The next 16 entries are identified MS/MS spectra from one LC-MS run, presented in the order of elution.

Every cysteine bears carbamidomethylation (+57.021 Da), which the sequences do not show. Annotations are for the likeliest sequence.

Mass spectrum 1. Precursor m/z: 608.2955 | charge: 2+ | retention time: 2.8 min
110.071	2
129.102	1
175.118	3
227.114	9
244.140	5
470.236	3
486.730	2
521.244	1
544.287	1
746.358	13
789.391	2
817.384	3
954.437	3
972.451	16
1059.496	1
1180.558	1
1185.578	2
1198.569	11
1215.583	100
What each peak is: 175.12: y1 +R; 746.36: y6; 972.45: y8 +PE; 486.73: y8^2; 244.14: b2 +SR; 470.24: b4 +PE; 817.38: b7 +PSY; 954.44: b8 +H; 521.24: b9^2 +S; 227.11: b2-NH3; 789.39: a7; 1215.58: parent; 110.07: immonium H
Candidate sequences: {"SRPEPSYHSR": "99%"}

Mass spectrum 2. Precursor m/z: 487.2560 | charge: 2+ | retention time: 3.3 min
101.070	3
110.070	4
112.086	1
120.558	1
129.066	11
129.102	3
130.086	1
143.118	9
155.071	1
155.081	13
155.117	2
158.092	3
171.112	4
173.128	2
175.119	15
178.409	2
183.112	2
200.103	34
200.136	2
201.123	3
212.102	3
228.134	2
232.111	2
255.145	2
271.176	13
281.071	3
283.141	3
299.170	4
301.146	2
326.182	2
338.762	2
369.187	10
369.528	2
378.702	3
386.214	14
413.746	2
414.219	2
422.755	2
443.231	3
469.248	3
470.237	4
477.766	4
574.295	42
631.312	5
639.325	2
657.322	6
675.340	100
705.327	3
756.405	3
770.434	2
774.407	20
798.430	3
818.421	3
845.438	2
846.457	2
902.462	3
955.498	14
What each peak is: 175.12: y1 +R; 386.21: y3 +PN; 574.30: y5 +ST; 675.34: y6 +T; 774.41: y7 +V; 845.44: y8 +A; 902.46: y9 +G; 129.07: b2 +AG; 200.10: b3 +A; 299.17: b4 +V; 158.09: y1-NH3; 369.19: y3-NH3; 469.25: y4-H2O; 470.24: y4-NH3; 756.41: y7-H2O; 378.70: y7-H2O^2; 414.22: y8-H2O^2; 101.07: a2; 271.18: a4; 143.12: internal-AV-CO; 171.11: internal-AV; 173.13: internal-VT-CO; 183.11: internal-VT-H2O; 201.12: internal-VT; 212.10: internal-PN; 228.13: internal-GAV; 112.09: immonium R-NH3
Candidate sequences: {"AGAVTSTPNR": "99%"}

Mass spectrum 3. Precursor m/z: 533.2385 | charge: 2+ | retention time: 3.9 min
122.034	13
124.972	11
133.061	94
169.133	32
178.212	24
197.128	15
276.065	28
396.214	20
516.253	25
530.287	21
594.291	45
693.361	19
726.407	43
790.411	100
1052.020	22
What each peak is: 594.29: y5; 693.36: y6 +V; 790.41: y7 +P; 276.07: b2 +DC
Candidate sequences: {"DCPVTAM(+15.99)QK": "90%"}

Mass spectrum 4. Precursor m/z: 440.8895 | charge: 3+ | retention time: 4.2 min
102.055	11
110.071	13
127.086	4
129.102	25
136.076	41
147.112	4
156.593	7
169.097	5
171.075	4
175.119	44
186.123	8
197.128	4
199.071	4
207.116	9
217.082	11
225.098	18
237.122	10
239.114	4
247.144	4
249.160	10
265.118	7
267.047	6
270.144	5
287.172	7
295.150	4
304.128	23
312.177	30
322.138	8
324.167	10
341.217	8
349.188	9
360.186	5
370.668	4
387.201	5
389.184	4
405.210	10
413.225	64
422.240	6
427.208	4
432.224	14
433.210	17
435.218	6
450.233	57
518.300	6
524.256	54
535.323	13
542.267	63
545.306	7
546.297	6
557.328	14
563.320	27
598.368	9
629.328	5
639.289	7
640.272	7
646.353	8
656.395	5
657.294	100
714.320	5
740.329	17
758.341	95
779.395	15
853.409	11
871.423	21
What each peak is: 175.12: y1 +R; 312.18: y2 +H; 156.59: y2^2; 413.23: y3 +T; 207.12: y3^2; 542.27: y4 +E; 657.29: y5 +D; 758.34: y6 +T; 871.42: y7 +L; 186.12: b2 +KG; 287.17: b3 +T; 450.23: b4 +Y; 563.32: b5 +L; 779.40: b7 +TD; 295.15: y2-NH3; 524.26: y4-H2O; 639.29: y5-H2O; 640.27: y5-NH3; 740.33: y6-H2O; 370.67: y6-H2O^2; 853.41: y7-H2O; 427.21: y7-H2O^2; 169.10: b2-NH3; 270.14: b3-NH3; 432.22: b4-H2O; 433.21: b4-NH3; 545.31: b5-H2O; 646.35: b6-H2O; 422.24: a4; 535.32: a5; 435.22: parent-NH3^3; 199.07: internal-TD-H2O; 217.08: internal-TD; 237.12: internal-TY-CO; 239.11: internal-TH; 265.12: internal-TY; 304.13: internal-GTY-H2O; 322.14: internal-GTY; 102.06: immonium E; 110.07: immonium H; 136.08: immonium Y
Candidate sequences: {"KGTYLTDETHR": "99%"}

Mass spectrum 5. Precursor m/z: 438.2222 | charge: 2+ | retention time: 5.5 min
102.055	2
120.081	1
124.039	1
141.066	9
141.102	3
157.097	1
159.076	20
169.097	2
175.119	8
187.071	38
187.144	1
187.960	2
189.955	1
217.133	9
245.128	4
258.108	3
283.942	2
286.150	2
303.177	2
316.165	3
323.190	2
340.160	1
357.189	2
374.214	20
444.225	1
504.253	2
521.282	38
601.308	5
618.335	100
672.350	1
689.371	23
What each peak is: 175.12: y1 +R; 303.18: y2 +Q; 374.21: y3 +A; 521.28: y4 +F; 618.34: y5 +P; 689.37: y6 +A; 187.07: b2 +GE; 258.11: b3 +A; 286.15: y2-NH3; 357.19: y3-NH3; 504.25: y4-NH3; 601.31: y5-NH3; 672.35: y6-NH3; 159.08: a2; 141.10: internal-AP-CO; 169.10: internal-AP; 217.13: internal-PF-CO; 245.13: internal-PF; 316.17: internal-APF; 444.23: internal-PFAQ; 102.06: immonium E; 120.08: immonium F
Candidate sequences: {"GEAPFAQR": "99%"}

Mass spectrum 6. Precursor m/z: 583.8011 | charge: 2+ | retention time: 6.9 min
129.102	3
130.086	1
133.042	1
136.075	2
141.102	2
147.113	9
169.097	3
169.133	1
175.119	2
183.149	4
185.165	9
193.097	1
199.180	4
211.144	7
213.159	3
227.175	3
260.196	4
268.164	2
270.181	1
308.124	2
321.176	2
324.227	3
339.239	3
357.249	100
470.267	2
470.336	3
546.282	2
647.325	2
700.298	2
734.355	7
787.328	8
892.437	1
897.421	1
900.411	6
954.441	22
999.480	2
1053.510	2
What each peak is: 175.12: y1 +R; 546.28: y4 +FSH; 647.33: y5 +T; 734.36: y6 +S; 897.42: y7 +Y; 954.44: y8 +G; 1053.51: y9 +V; 213.16: b2 +LV; 270.18: b3 +G; 185.17: a2; 308.12: internal-GYS; 136.08: immonium Y
Candidate sequences: {"LVGYSTFSHR": "99%"}

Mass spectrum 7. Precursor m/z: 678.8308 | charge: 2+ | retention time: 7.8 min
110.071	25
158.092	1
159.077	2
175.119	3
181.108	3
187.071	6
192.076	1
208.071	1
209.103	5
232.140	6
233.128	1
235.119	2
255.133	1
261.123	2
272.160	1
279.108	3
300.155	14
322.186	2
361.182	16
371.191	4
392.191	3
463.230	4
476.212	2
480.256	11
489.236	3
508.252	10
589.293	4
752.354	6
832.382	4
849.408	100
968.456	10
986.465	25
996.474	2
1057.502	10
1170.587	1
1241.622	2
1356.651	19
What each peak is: 175.12: y1 +R; 232.14: y2 +G; 361.18: y3 +E; 476.21: y4 +D; 589.29: y5 +L; 752.35: y6 +Y; 849.41: y7 +P; 986.47: y8 +H; 1057.50: y9 +A; 1170.59: y10 +L; 1241.62: y11 +A; 187.07: b2 +DA; 300.16: b3 +L; 371.19: b4 +A; 508.25: b5 +H; 996.47: b9; 158.09: y1-NH3; 832.38: y7-NH3; 968.46: y8-H2O; 159.08: a2; 272.16: a3; 480.26: a5; 1356.65: parent; 181.11: internal-AH-CO; 209.10: internal-AH; 233.13: internal-PY-CO; 235.12: internal-HP; 261.12: internal-PY; 322.19: internal-LAH; 489.24: internal-PYLD; 110.07: immonium H
Candidate sequences: {"DALAHPYLDEGR": "99%"}

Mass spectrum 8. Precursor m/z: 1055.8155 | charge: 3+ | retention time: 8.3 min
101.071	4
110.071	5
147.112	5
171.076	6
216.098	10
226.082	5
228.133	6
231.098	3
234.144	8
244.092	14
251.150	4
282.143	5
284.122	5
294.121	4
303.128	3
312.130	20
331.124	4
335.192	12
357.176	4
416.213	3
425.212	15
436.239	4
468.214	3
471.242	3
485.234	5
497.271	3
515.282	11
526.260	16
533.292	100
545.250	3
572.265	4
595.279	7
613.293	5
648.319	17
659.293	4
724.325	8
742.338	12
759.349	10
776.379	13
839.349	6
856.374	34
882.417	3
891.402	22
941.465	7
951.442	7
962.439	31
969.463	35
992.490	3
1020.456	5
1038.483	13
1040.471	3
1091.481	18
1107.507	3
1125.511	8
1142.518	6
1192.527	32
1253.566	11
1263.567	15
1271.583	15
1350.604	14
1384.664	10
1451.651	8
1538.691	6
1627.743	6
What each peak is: 147.11: y1 +K; 234.14: y2 +S; 335.19: y3 +T; 436.24: y4 +T; 533.29: y5 +P; 648.32: y6 +D; 776.38: y7 +Q; 891.40: y8 +D; 962.44: y9 +A; 1091.48: y10 +E; 1192.53: y11 +T; 1263.57: y12 +A; 1350.60: y13 +S; 1451.65: y14 +T; 1538.69: y15 +S; 312.13: b3 +SSH; 425.21: b4 +L; 526.26: b5 +T; 613.29: b6 +S; 742.34: b7 +E; 856.37: b8 +N; 969.46: b9 +L; 485.23: b9^2; 572.27: b11^2 +SS; 1271.58: b12 +Q; 1384.66: b13 +L; 1627.74: b15 +NE; 515.28: y5-H2O; 759.35: y7-NH3; 294.12: b3-H2O; 595.28: b6-H2O; 724.33: b7-H2O; 839.35: b8-NH3; 951.44: b9-H2O; 1038.48: b10-H2O; 1125.51: b11-H2O; 1253.57: b12-H2O; 941.47: a9; 216.10: internal-SQ; 226.08: internal-EN-H2O; 228.13: internal-NL; 231.10: internal-TE; 244.09: internal-EN; 251.15: internal-HL; 303.13: internal-SSQ; 331.12: internal-SEN; 357.18: internal-ENL; 416.21: internal-LSSQ; 101.07: immonium Q; 110.07: immonium H
Candidate sequences: {"SSHLTSENLSSQLNESTSATEADQDPTTSK": "99%"}

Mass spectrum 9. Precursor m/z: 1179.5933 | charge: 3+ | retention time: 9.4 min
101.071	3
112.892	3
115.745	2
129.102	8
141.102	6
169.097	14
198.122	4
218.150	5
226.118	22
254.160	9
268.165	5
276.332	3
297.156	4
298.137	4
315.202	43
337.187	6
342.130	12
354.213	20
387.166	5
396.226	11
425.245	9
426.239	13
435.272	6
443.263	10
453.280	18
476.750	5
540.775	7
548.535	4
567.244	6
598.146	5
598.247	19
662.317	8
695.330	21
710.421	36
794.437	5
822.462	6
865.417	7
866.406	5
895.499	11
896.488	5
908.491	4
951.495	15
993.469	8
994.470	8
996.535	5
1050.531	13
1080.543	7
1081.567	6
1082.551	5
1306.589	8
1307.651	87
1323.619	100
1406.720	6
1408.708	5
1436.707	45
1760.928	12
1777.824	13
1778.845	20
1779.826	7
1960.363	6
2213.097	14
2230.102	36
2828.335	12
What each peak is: 218.15: y2 +AK; 315.20: y3 +P; 443.26: y4 +Q; 710.42: y7 +PAV; 895.50: y9 +GQ; 1081.57: y11 +AD; 1307.65: y13 +PE; 1406.72: y14 +V; 254.16: b2 +RP; 822.46: b8; 951.50: b9 +E; 1080.54: b10 +E; 540.78: b10^2; 1323.62: b13 +AGD; 662.32: b13^2; 1436.71: b14 +L; 1777.82: b17 +PED; 2230.10: b21; 129.10: y1-H2O; 426.24: y4-NH3; 1306.59: b13-NH3; 993.47: b19-NH3^2; 2213.10: b21-NH3; 1408.71: a14; 141.10: internal-PA-CO; 169.10: internal-PA; 198.12: internal-PQ-CO; 226.12: internal-PQ; 268.17: internal-PAV; 297.16: internal-QPA; 298.14: internal-PEA; 342.13: internal-PED; 354.21: internal-PQK; 396.23: internal-QPAV; 453.28: internal-PQKV; 598.25: internal-PEADGQ; 695.33: internal-PEDPQK; 101.07: immonium Q
Candidate sequences: {"RPGQAQALEEAGDLPEDPQKVPEADGQPAVQPAK": "90%"}

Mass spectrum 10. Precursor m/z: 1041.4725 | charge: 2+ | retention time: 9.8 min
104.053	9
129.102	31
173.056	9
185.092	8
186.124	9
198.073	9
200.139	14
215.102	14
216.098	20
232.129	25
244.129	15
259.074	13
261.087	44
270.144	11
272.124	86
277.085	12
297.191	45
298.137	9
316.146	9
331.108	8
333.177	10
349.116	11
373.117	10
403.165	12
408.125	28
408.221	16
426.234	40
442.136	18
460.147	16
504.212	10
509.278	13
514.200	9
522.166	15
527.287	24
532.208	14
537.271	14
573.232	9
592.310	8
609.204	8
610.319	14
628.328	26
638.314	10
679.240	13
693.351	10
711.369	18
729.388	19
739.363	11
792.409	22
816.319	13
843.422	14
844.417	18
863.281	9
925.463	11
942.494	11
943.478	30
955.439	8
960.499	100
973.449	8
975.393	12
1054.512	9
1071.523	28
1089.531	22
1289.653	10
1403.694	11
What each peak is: 232.13: y2 +NV; 333.18: y3 +T; 792.41: y7; 960.50: y9 +PA; 1089.53: y10 +E; 1289.65: y12 +SI; 1403.69: y13 +N; 955.44: y17^2; 173.06: b2 +DG; 272.12: b3 +V; 403.17: b4 +M; 532.21: b5 +E; 679.24: b6 +M(+15.99); 215.10: y2-NH3; 316.15: y3-NH3; 942.49: y9-H2O; 943.48: y9-NH3; 1071.52: y10-H2O; 693.35: y13-H2O^2; 514.20: b5-H2O; 816.32: b8-CH4SO; 863.28: b8-NH3; 975.39: b9-H2O; 244.13: a3; 504.21: a5; 200.14: internal-AK; 216.10: internal-TN; 259.07: internal-EM(+15.99)-H2O; 277.09: internal-EM(+15.99); 297.19: internal-PAK; 298.14: internal-EPA; 331.11: internal-M(+15.99)NS-H2O; 349.12: internal-M(+15.99)NS; 408.13: internal-MEM(+15.99); 426.23: internal-EPAK; 522.17: internal-MEM(+15.99)N; 628.33: internal-PAKETT; 104.05: immonium M
Candidate sequences: {"DGVMEM(+15.99)NSIEPAKETTTNV": "99%"}

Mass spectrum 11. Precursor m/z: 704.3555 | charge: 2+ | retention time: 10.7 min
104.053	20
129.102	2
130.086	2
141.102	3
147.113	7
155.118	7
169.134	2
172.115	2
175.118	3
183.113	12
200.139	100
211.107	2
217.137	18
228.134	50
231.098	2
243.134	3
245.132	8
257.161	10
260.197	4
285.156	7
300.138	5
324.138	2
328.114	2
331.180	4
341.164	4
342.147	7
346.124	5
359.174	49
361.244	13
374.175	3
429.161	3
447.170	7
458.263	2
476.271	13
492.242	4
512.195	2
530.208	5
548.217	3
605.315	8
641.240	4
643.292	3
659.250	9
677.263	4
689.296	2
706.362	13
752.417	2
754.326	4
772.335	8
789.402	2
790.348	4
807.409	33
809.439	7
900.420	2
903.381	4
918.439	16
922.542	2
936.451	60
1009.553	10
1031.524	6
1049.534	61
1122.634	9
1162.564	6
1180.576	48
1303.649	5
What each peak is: 147.11: y1 +K; 260.20: y2 +I; 361.24: y3 +T; 476.27: y4 +D; 605.32: y5 +E; 706.36: y6 +T; 807.41: y7 +T; 936.45: y8 +E; 1049.53: y9 +I; 1180.58: y10 +M; 228.13: b2 +NL; 359.17: b3 +M; 129.10: y1-H2O; 130.09: y1-NH3; 458.26: y4-H2O; 789.40: y7-H2O; 918.44: y8-H2O; 1031.52: y9-H2O; 1162.56: y10-H2O; 211.11: b2-NH3; 341.16: b3-H2O; 342.15: b3-NH3; 200.14: a2; 331.18: a3; 217.14: internal-LM-CO; 231.10: internal-ET; 243.13: internal-IE; 245.13: internal-LM; 328.11: internal-TED-H2O; 346.12: internal-TED; 374.18: internal-MIE; 447.17: internal-TTED; 104.05: immonium M
Candidate sequences: {"NLMIETTEDTIK": "99%"}

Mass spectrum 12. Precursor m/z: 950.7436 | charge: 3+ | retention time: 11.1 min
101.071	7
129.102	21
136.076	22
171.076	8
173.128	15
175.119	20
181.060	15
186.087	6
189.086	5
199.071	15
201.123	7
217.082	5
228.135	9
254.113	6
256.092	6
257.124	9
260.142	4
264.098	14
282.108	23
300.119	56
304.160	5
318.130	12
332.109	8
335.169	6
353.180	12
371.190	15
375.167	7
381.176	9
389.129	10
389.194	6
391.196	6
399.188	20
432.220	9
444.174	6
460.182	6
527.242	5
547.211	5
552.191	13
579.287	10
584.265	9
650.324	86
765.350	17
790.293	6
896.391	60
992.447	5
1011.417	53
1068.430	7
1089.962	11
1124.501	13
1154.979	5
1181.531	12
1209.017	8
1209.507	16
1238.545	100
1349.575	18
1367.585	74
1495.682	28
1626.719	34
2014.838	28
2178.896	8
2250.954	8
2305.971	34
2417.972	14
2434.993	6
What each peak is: 175.12: y1 +R; 304.16: y2 +E; 432.22: y3 +Q; 579.29: y4 +F; 650.32: y5 +A; 765.35: y6 +D; 896.39: y7 +M; 1011.42: y8 +D; 1124.50: y9 +I; 1181.53: y10 +G; 1238.55: y11 +G; 1367.59: y12 +E; 1495.68: y13 +K; 1626.72: y14 +M; 2014.84: y18; 2305.97: y21 +GAY; 217.08: b2 +ES; 318.13: b3 +T; 1349.58: y12-H2O; 199.07: b2-H2O; 300.12: b3-H2O; 399.19: b4-H2O; 527.24: b5-H2O; 584.27: b6-H2O; 189.09: a2; 173.13: internal-TV-CO; 186.09: internal-QG; 201.12: internal-TV; 228.14: internal-VQ; 257.12: internal-QGA; 260.14: internal-MK; 332.11: internal-SED; 375.17: internal-DMK; 389.13: internal-GSED; 101.07: immonium Q; 136.08: immonium Y
Candidate sequences: {"ESTVQGAYGSEDMKEGGIDMDAFQER": "99%"}

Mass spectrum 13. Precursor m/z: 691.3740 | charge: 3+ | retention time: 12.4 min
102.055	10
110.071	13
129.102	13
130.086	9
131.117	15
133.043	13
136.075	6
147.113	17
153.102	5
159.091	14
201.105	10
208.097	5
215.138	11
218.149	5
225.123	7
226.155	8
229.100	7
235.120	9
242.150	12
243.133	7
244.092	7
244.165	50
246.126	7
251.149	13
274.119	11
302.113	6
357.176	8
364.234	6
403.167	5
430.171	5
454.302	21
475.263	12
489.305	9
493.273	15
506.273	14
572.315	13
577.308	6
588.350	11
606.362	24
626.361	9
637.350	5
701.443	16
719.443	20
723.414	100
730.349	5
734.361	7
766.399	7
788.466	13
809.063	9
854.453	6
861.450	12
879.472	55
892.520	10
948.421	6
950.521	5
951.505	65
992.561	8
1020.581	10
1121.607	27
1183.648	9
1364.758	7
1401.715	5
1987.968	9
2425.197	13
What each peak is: 147.11: y1 +K; 218.15: y2 +A; 489.31: y5 +SAI; 626.36: y6 +H; 723.41: y7 +P; 854.45: y8 +M; 951.51: y9 +P; 243.13: b2 +EI; 493.27: b4 +IH; 606.36: b5 +L; 719.44: b6 +L; 879.47: b7 +C; 992.56: b8 +I; 1121.61: b9 +E; 129.10: y1-H2O; 130.09: y1-NH3; 225.12: b2-H2O; 475.26: b4-H2O; 588.35: b5-H2O; 102.06: a1; 215.14: a2; 201.11: internal-PM-CO; 229.10: internal-PM; 235.12: internal-PH; 251.15: internal-IH; 364.23: internal-IIH; 403.17: internal-CIE; 506.27: internal-PHSAI; 577.31: internal-PHSAIA; 110.07: immonium H; 133.04: immonium C(cam)
Candidate sequences: {"EIIHLLCIEPMPHSAIAK": "99%"}

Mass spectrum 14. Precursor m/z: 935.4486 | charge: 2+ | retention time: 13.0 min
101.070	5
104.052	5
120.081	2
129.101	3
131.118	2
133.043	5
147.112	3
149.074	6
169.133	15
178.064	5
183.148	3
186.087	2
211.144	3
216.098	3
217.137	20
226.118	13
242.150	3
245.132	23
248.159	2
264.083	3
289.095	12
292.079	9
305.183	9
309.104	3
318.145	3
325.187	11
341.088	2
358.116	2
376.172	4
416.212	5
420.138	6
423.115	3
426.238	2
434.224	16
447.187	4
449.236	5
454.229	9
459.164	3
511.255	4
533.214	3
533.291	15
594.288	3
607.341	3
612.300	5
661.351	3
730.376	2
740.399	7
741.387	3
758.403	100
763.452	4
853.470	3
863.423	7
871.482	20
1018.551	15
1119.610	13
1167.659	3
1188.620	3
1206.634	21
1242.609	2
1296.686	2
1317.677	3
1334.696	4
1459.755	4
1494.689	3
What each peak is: 147.11: y1 +K; 248.16: y2 +T; 305.18: y3 +G; 434.22: y4 +E; 533.29: y5 +V; 661.35: y6 +Q; 758.40: y7 +P; 871.48: y8 +L; 1018.55: y9 +F; 1119.61: y10 +T; 1206.63: y11 +S; 1334.70: y12 +Q; 245.13: b2 +LM; 376.17: b3 +M; 129.10: y1-H2O; 416.21: y4-H2O; 740.40: y7-H2O; 853.47: y8-H2O; 1188.62: y11-H2O; 1317.68: y12-NH3; 217.14: a2; 183.15: internal-LP-CO; 211.14: internal-LP; 216.10: internal-QS; 226.12: internal-PQ; 264.08: internal-MC-CO; 289.10: internal-CQ; 292.08: internal-MC; 325.19: internal-PQV; 420.14: internal-MCQ; 423.12: internal-MMC; 449.24: internal-STFL; 454.23: internal-PQVE; 612.30: internal-PQVEGT; 101.07: immonium Q; 104.05: immonium M; 120.08: immonium F; 133.04: immonium C(cam)
Candidate sequences: {"LMMCQSTFLPQVEGTK": "99%"}

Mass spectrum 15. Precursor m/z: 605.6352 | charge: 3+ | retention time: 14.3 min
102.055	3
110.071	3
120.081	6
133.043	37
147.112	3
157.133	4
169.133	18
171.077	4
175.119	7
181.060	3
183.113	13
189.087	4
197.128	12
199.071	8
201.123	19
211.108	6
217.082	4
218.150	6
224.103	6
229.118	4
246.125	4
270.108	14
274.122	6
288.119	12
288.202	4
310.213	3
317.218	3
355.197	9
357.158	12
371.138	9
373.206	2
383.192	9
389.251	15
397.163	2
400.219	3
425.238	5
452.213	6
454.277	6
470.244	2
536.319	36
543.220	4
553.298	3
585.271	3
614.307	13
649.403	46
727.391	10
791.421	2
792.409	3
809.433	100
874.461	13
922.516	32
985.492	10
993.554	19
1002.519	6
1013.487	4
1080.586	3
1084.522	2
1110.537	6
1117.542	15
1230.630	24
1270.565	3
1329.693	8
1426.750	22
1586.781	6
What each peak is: 147.11: y1 +K; 218.15: y2 +A; 317.22: y3 +V; 454.28: y4 +H; 614.31: y5 +C; 727.39: y6 +L; 874.46: y7 +F; 1002.52: y8 +Q; 1117.54: y9 +D; 1230.63: y10 +L; 1329.69: y11 +V; 1426.75: y12 +P; 1586.78: y13 +C; 229.12: b2 +EV; 585.27: b5 +CPV; 985.49: y8-NH3; 211.11: b2-H2O; 371.14: b3-H2O; 102.06: a1; 201.12: a2; 310.21: internal-PVL; 357.16: internal-VCP; 397.16: internal-CHV; 425.24: internal-PVLD; 470.24: internal-CPVL; 553.30: internal-PVLDQ; 110.07: immonium H; 120.08: immonium F; 133.04: immonium C(cam)
Candidate sequences: {"EVCPVLDQFLCHVAK": "99%"}

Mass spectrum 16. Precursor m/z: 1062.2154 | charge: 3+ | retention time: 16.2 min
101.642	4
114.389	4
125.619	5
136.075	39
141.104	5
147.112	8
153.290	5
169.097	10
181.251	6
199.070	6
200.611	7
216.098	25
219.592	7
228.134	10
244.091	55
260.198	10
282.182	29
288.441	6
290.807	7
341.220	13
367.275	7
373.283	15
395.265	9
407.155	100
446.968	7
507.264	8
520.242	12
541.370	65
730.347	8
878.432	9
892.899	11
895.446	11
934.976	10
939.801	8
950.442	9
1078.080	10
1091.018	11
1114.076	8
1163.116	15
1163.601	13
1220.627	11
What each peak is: 147.11: y1 +K; 260.20: y2 +L; 373.28: y3 +L; 541.37: y5 +PA; 934.98: y15^2; 1163.12: y20^2; 244.09: b2 +NE; 407.16: b3 +Y; 520.24: b4 +L; 730.35: b6-NH3; 216.10: a2; 141.10: internal-PA-CO; 169.10: internal-PA; 228.13: internal-LN; 282.18: internal-LPA; 341.22: internal-LLN; 395.27: internal-LPAL; 136.08: immonium Y
Candidate sequences: {"NEYLLNLVATNAHLDHYYQEELPALLK": "90%"}

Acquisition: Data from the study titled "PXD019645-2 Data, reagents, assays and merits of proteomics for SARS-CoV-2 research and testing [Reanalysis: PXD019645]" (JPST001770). Enzyme used for proteolysis: trypsin. MS used: Orbitrap Fusion Lumos.